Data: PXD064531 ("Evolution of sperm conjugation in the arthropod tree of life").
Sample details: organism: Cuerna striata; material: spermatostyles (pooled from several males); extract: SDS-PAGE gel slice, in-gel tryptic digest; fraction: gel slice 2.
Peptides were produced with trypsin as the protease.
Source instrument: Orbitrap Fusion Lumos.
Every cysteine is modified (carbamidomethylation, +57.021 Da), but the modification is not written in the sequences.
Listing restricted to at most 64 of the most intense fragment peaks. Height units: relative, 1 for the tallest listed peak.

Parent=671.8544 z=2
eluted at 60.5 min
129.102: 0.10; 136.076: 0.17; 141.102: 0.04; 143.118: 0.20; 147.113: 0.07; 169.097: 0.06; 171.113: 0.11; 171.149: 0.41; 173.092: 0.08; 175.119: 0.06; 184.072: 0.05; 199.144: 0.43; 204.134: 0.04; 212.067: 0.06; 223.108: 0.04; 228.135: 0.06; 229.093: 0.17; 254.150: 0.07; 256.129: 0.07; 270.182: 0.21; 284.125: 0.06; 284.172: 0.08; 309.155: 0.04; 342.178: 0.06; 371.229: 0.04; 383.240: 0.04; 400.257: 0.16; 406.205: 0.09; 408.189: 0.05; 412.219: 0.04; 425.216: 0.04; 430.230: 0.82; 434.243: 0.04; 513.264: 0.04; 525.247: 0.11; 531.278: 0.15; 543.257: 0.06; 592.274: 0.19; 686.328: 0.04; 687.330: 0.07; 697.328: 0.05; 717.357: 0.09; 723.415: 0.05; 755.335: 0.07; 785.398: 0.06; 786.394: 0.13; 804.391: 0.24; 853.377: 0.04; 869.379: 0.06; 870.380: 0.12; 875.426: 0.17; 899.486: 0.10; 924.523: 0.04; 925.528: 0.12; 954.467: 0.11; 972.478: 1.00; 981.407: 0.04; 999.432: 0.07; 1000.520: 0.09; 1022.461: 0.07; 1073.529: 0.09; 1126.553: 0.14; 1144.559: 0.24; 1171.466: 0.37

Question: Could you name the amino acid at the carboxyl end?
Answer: Lysine (K)

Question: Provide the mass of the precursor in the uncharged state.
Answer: 1341.694 Da = 2 × (m/z − 1.00728).

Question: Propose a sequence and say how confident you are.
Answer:
1. VVATPASWTPGEK (prob. 0.99)

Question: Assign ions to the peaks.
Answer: 129.102 [y1-H2O]; 141.102 [internal PA-CO]; 143.118 [internal VA-CO]; 147.113 [y1]; 169.097 [internal PA]; 171.113 [internal VA]; 171.149 [a2]; 173.092 [internal AT]; 199.144 [b2]; 256.129 [internal PAS]; 270.182 [b3]; 284.125 [internal PGE]; 371.229 [b4]; 412.219 [y4-H2O]; 430.230 [y4]; 513.264 [y5-H2O]; 531.278 [y5]; 543.257 [internal PASWT]; 717.357 [y6]; 804.391 [y7]; 875.426 [y8]; 954.467 [y9-H2O]; 972.478 [y9]; 1073.529 [y10]; 1126.553 [y11-H2O]; 1144.559 [y11]
Probably co-isolated: NNLTIVMGDVHK (2+, m/z 670.85): 229.093 [b2]; 284.172 [y2]; 342.178 [b3]; 383.240 [y3]; 686.328 [y6]; 785.398 [y7]